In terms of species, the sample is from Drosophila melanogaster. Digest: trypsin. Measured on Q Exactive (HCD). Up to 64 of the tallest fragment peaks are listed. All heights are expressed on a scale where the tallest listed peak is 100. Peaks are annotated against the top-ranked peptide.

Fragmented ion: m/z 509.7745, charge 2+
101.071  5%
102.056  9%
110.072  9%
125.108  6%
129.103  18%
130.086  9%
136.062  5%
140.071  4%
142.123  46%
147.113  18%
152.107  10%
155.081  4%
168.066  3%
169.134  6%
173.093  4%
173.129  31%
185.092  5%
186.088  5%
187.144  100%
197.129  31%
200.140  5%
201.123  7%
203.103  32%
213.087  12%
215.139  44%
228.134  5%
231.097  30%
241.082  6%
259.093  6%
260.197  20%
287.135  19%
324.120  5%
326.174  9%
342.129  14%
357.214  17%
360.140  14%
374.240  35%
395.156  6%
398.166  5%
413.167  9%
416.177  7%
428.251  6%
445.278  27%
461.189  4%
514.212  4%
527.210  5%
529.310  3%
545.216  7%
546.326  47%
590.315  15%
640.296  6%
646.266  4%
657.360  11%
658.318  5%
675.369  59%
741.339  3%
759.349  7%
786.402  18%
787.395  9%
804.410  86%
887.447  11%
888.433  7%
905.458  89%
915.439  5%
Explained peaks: 187.14 (a2) | 905.46 (y8) | 804.41 (y7) | 675.37 (y6) | 546.33 (y5) | 215.14 (b2) | 374.24 (y3) | 203.10 (internal-TE-CO) | 197.13 (b2-H2O) | 231.10 (internal-TE) | 445.28 (y4) | 260.20 (y2) | 287.14 (internal-TAN) | 147.11 (y1) | 129.10 (y1-H2O) | 786.40 (y7-H2O) | 357.21 (y3-NH3) | 342.13 (internal-TEE-H2O) | 360.14 (internal-TEE) | 213.09 (internal-TE-H2O) | 657.36 (y6-H2O) | 887.45 (y8-H2O) | 102.06 (E immonium) | 326.17 (b3-H2O) | 130.09 (y1-NH3) | 888.43 (y8-NH3) | 416.18 (internal-ETAN) | 759.35 (b7) | 259.09 (internal-EE) | 428.25 (y4-NH3) | 241.08 (internal-EE-H2O) | 186.09 (internal-AN) | 200.14 (internal-NL-CO) | 228.13 (internal-NL) | 155.08 (internal-TA-H2O) | 173.09 (internal-TA) | 461.19 (internal-TEET) | 741.34 (b7-H2O)
Likeliest peptide: ITEETANLK (99%)
Explained intensity: 79%
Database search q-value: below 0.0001
Protein's organism: Drosophila melanogaster